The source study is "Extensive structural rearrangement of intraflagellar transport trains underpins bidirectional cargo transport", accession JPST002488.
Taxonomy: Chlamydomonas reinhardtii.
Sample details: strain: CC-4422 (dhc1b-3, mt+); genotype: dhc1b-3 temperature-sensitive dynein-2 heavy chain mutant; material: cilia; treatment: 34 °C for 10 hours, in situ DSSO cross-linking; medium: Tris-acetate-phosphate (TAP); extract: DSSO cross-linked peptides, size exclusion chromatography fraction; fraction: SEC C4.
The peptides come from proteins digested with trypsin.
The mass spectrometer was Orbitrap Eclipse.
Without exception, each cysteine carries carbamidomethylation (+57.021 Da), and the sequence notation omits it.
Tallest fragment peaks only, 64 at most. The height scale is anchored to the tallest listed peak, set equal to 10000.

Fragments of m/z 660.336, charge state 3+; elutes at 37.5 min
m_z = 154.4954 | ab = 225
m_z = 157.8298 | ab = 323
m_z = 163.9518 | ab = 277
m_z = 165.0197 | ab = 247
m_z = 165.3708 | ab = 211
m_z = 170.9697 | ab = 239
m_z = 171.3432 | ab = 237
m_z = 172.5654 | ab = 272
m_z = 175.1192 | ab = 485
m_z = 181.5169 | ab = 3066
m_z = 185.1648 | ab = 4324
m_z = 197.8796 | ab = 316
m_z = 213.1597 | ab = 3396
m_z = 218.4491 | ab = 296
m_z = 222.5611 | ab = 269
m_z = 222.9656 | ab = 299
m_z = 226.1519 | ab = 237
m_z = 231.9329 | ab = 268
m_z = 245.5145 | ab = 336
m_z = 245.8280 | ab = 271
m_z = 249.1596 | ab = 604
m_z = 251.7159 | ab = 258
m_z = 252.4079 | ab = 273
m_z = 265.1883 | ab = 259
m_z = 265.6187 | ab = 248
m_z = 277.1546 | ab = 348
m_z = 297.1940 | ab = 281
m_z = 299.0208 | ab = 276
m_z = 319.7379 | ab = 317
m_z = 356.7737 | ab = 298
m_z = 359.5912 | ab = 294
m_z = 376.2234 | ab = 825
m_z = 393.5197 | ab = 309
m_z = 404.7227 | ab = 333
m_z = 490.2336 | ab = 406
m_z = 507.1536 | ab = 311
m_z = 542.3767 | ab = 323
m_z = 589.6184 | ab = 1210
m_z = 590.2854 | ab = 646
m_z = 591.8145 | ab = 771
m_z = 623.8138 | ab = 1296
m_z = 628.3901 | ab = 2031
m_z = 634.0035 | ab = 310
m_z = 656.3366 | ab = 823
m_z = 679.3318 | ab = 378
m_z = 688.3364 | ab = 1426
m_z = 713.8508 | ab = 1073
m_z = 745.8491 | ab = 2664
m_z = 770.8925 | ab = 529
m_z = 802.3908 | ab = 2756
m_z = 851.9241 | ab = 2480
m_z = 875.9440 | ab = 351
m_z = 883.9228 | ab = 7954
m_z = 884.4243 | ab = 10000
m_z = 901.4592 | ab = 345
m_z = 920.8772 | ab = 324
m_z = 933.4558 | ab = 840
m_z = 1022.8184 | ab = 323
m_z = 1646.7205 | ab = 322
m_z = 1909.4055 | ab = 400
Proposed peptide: IVYLDEPTTGM[Oxidation]DPISRR
ID confidence: confident
Lower-ranked matches: none found
Formula: C85H139N23O29S | Explained intensity: 76% | Bond coverage: 8 of 16 | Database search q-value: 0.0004 | Protein match: ABC transporter domain-containing protein (CHLRE_14g613950v5, A0A2K3CXF5) | Location: 671-687 | Precursor neutral mass: 1977.986 Da
Assignments:
m_z = 154.4954 | ab = 225 | label = n/a
m_z = 157.8298 | ab = 323 | label = n/a
m_z = 163.9518 | ab = 277 | label = n/a
m_z = 165.0197 | ab = 247 | label = n/a
m_z = 165.3708 | ab = 211 | label = n/a
m_z = 170.9697 | ab = 239 | label = n/a
m_z = 171.3432 | ab = 237 | label = n/a
m_z = 172.5654 | ab = 272 | label = n/a
m_z = 175.1192 | ab = 485 | label = y1
m_z = 181.5169 | ab = 3066 | label = n/a
m_z = 185.1648 | ab = 4324 | label = a2
m_z = 197.8796 | ab = 316 | label = n/a
m_z = 213.1597 | ab = 3396 | label = b2
m_z = 218.4491 | ab = 296 | label = n/a
m_z = 222.5611 | ab = 269 | label = n/a
m_z = 222.9656 | ab = 299 | label = n/a
m_z = 226.1519 | ab = 237 | label = n/a
m_z = 231.9329 | ab = 268 | label = n/a
m_z = 245.5145 | ab = 336 | label = n/a
m_z = 245.8280 | ab = 271 | label = n/a
m_z = 249.1596 | ab = 604 | label = internal-YL-CO
m_z = 251.7159 | ab = 258 | label = n/a
m_z = 252.4079 | ab = 273 | label = n/a
m_z = 265.1883 | ab = 259 | label = n/a
m_z = 265.6187 | ab = 248 | label = n/a
m_z = 277.1546 | ab = 348 | label = internal-YL
m_z = 297.1940 | ab = 281 | label = n/a
m_z = 299.0208 | ab = 276 | label = n/a
m_z = 319.7379 | ab = 317 | label = n/a
m_z = 356.7737 | ab = 298 | label = n/a
m_z = 359.5912 | ab = 294 | label = n/a
m_z = 376.2234 | ab = 825 | label = b3
m_z = 393.5197 | ab = 309 | label = n/a
m_z = 404.7227 | ab = 333 | label = n/a
m_z = 490.2336 | ab = 406 | label = n/a
m_z = 507.1536 | ab = 311 | label = n/a
m_z = 542.3767 | ab = 323 | label = n/a
m_z = 589.6184 | ab = 1210 | label = y15+++
m_z = 590.2854 | ab = 646 | label = n/a
m_z = 591.8145 | ab = 771 | label = y11-CH4SO++
m_z = 623.8138 | ab = 1296 | label = y11++
m_z = 628.3901 | ab = 2031 | label = y5
m_z = 634.0035 | ab = 310 | label = n/a
m_z = 656.3366 | ab = 823 | label = y12-CH4SO++
m_z = 679.3318 | ab = 378 | label = y12-H2O++
m_z = 688.3364 | ab = 1426 | label = y12++
m_z = 713.8508 | ab = 1073 | label = y13-CH4SO++
m_z = 745.8491 | ab = 2664 | label = y13++
m_z = 770.8925 | ab = 529 | label = n/a
m_z = 802.3908 | ab = 2756 | label = y14++
m_z = 851.9241 | ab = 2480 | label = y15-CH4SO++
m_z = 875.9440 | ab = 351 | label = n/a
m_z = 883.9228 | ab = 7954 | label = y15++
m_z = 884.4243 | ab = 10000 | label = y15++ isotope
m_z = 901.4592 | ab = 345 | label = y16-CH4SO++
m_z = 920.8772 | ab = 324 | label = n/a
m_z = 933.4558 | ab = 840 | label = y16++
m_z = 1022.8184 | ab = 323 | label = n/a
m_z = 1646.7205 | ab = 322 | label = n/a
m_z = 1909.4055 | ab = 400 | label = n/a